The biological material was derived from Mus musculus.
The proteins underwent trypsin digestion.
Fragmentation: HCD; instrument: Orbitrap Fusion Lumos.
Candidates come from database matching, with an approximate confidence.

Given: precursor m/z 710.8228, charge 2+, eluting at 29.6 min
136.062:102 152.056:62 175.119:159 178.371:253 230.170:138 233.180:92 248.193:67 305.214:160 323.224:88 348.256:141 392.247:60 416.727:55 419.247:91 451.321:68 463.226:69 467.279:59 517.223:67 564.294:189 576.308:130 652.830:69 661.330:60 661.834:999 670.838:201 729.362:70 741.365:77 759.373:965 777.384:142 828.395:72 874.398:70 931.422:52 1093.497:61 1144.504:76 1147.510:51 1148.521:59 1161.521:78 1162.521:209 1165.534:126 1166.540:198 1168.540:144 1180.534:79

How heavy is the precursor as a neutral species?
That works out to 1419.631 Da: (m/z − 1.00728) × 2.

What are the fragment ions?
* 175.119 = y1 +R
* 463.226 = y5
* 576.308 = y6 +L
* 392.247 = b1 +(tmtpro)-S
* 564.294 = b3 +GD
* 759.373 = y9-H3PO4
* 874.398 = y10-H3PO4
* 931.422 = y11-H3PO4
* 661.834 = precursor-H3PO4^2
* 305.214 = cleaved tag

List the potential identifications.
1. (tmtpro)-SGDGGS(ph)LGSGSR: 0.99

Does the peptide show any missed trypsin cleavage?
Missed cleavages: none.

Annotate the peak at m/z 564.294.
The peak at m/z 564.294 is assigned to b3, which represents the first 3 residues (SGD), charge 1+.

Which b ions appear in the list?
b1 and b3.